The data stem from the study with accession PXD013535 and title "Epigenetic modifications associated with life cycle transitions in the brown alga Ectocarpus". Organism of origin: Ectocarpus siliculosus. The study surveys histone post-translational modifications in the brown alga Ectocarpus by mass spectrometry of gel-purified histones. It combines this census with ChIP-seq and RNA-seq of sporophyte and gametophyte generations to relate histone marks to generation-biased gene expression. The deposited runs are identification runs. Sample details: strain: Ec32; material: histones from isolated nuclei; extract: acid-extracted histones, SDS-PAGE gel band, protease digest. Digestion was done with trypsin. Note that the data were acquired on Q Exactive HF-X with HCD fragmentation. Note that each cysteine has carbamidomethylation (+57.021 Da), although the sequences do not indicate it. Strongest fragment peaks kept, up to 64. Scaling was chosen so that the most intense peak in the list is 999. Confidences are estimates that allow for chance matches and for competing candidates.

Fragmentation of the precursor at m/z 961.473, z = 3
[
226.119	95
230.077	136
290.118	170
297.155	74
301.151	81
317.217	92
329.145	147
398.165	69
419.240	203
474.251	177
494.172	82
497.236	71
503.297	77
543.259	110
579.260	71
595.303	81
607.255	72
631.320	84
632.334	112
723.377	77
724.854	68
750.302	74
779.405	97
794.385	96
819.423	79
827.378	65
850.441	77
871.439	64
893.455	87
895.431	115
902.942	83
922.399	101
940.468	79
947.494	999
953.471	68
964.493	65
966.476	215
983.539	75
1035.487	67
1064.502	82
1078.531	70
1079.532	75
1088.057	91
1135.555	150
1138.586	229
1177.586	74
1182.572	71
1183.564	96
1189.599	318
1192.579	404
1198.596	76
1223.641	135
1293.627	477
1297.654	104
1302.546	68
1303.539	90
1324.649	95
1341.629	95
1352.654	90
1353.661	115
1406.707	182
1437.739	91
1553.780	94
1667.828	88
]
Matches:
1. AAM[+15.9949]M[+15.9949]GITGLVTHNFLTGGMPAFEQISR - high, 99%
Chemical formula: C125H200N34O38S3; Calculated monoisotopic mass: 2881.3925 Da; Bonds covered: 19 of 26; Protein: Light harvesting complex protein (LHCP23, D7G8V9); Species: Ectocarpus siliculosus; Precursor neutral mass: 2881.397 Da
Peaks accounted for:
m/z 226.119: b3-CH4SO
m/z 290.118: b3
m/z 474.251: y8++
m/z 494.172: b5
m/z 503.297: y4
m/z 543.259: b6-CH4SO
m/z 579.260: a6
m/z 607.255: b6
m/z 632.334: y5
m/z 779.405: y6
m/z 850.441: y7
m/z 902.942: b18++
m/z 947.494: y8
m/z 953.471: y17++
m/z 1078.531: b11
m/z 1079.532: y20-NH3++
m/z 1088.057: y20++
m/z 1135.555: y10
m/z 1138.586: y21++
m/z 1192.579: y11
m/z 1223.641: y23++
m/z 1293.627: y12
m/z 1406.707: y13
m/z 1553.780: y14
m/z 1667.828: y15